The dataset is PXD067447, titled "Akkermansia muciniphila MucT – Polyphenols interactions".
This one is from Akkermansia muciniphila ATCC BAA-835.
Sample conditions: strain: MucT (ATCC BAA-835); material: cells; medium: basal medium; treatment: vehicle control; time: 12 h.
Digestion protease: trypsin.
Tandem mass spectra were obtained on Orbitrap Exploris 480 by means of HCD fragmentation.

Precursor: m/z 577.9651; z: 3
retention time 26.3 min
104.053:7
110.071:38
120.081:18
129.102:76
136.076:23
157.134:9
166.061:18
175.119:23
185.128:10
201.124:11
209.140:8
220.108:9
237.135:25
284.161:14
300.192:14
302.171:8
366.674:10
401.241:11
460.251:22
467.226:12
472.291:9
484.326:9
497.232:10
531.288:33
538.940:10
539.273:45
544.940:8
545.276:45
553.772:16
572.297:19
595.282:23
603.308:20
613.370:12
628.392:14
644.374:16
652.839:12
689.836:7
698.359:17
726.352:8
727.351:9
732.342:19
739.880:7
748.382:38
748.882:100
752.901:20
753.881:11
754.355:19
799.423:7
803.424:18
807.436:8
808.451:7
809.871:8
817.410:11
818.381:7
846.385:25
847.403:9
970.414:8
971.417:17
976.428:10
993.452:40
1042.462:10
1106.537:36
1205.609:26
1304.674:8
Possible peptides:
1. VHTYREFADEVLPR [0.90]
Mods: none; Molecular formula: C78H118N22O23; Calculated mass: 1730.8740 Da; Share of listed intensity explained: 21%; Taxon: Akkermansia muciniphila; Measured neutral mass: 1730.873 Da; Residues whose order the peaks leave open: T3-F7, A8-D9, V11-P13
Peak annotations: 110.071 is immonium H, 120.081 is immonium F, 136.076 is immonium Y, 175.119 is y1+, 209.140 is a2+, 237.135 is b2+, 467.226 is b7++, 484.326 is y4+, 544.940 is y13+++, 572.297 is precursor-NH3+++, 613.370 is y5+, 739.880 is y12-NH3++, 748.382 is y12++, 799.423 is y7+